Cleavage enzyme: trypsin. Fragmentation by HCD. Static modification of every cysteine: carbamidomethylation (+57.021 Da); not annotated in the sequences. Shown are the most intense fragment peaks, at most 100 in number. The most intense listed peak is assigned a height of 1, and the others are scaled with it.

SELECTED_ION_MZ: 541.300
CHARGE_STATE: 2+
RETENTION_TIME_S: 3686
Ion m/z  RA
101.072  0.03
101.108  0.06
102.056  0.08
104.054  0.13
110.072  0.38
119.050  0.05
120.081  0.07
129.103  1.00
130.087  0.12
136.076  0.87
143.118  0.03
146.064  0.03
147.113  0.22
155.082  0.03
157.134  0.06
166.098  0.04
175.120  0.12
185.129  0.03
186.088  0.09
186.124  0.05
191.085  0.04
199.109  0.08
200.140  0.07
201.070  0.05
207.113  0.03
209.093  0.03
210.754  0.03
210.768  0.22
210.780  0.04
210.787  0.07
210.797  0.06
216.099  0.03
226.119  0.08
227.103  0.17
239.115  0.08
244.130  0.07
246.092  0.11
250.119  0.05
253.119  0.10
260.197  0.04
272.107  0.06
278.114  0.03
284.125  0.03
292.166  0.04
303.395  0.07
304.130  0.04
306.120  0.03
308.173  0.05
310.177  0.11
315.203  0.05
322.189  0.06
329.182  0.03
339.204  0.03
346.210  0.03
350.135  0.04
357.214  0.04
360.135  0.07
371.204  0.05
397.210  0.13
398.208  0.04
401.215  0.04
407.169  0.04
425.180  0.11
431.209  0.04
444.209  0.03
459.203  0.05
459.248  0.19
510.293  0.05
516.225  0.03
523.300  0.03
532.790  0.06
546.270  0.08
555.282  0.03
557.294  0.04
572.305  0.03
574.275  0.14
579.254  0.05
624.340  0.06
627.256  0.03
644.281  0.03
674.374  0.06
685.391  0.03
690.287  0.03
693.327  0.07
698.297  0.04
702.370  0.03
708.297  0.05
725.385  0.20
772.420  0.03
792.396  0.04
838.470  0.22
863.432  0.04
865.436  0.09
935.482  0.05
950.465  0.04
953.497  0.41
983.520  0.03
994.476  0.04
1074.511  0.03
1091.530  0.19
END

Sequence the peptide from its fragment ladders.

For the precursor at m/z 541.300 in charge state 2+, the neutral mass is 1080.585 Da.

Stepping through the y ions from the C-terminus, beginning from water plus a proton (19.018):
y1 147.113: +128.095 = K
y2 310.177: +163.064 = Y
y3 397.210: +87.033 = S
y4 510.293: +113.083 = L/I
y5 624.340: +114.047 = N
y6 725.385: +101.045 = T
y7 838.470: +113.085 = L/I
y8 953.497: +115.027 = D
Going from the last y ion to the whole peptide (MH+): 128.10 = K

b ladder, starting at 1.007 for a proton, read from the N-terminus:
b2 244.130: +243.123 = possibly D + K, or R + S
b3 357.214: +113.084 = L/I
b5 572.305: +215.091 = possibly N + T, or Q + S
b6 685.391: +113.086 = L/I
b7 772.420: +87.029 = S
b8 935.482: +163.062 = Y
From the last b ion up to MH+ less water: 128.10 = K

For the matched peptide, KDITNLSYK, the calculated mass is 1080.582 Da. The masses do not tell L from I, so that choice is not read from the ladders.

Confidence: 99%
Identified fragments: {"129.103": "y1-18", "136.076": "Imm-Y", "953.497": "y8", "838.470": "y7", "147.113": "y1", "725.385": "y6", "227.103": "b2-17", "397.210": "y3", "130.087": "y1-17", "310.177": "y2", "226.119": "b2-18", "244.130": "b2", "624.340": "y5", "532.790": "precursor-17(2+)", "101.108": "a1", "510.293": "y4", "935.482": "b8", "357.214": "b3", "292.166": "y2-18", "772.420": "b7", "572.305": "b5", "329.182": "internal-ITN", "339.204": "b3-18", "444.209": "internal-DITN", "555.282": "b5-17", "685.391": "b6"}